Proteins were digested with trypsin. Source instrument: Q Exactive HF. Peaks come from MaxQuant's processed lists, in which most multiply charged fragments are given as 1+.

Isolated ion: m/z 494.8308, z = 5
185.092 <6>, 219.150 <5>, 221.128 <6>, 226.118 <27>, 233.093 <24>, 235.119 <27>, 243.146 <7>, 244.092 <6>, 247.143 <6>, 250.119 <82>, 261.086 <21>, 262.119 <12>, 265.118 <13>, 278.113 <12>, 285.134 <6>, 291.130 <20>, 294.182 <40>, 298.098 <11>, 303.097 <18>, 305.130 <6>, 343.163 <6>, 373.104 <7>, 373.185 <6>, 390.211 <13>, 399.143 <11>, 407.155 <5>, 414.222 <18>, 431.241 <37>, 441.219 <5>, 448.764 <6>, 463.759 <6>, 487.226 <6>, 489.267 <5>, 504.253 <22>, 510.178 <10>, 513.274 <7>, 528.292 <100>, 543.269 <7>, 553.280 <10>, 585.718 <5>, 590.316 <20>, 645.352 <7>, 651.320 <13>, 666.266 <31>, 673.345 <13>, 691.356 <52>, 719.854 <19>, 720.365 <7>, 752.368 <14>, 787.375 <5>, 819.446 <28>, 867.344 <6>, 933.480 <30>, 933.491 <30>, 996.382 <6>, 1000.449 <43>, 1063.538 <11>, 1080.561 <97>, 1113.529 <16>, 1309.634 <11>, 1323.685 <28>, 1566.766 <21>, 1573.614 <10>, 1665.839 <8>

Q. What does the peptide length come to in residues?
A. 21 residues long.

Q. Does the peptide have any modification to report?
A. Yes. The peptide carries the following: carbamidomethylation on C5.

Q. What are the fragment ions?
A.
- y4, 528.29
- y8, 1080.56
- a2, 250.12
- y5, 691.36
- y2, 294.18
- y3, 431.24
- y7, 933.49
- y6, 819.45
- y11, 1323.69
- internal PH, 235.12
- y14, 1566.77
- b2-NH3, 261.09
- y9^2+, 590.32
- y12^2+, 719.85
- internal FNK, 390.21
- internal FN, 262.12
- b2, 278.11
- y8-NH3, 1063.54
- internal TC[Carbamidomethyl]H, 399.14
- internal C[Carbamidomethyl]H, 298.10
- y15, 1665.84
- internal NK, 243.15
- internal VGAD, 343.16
- internal HF, 285.13
- internal VF, 247.14
- internal GAD, 244.09
- b3, 407.16
- internal VF-CO, 219.15

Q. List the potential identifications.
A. {"NYETC[Carbamidomethyl]HVGADGSVFNKYPHFK": 0.99}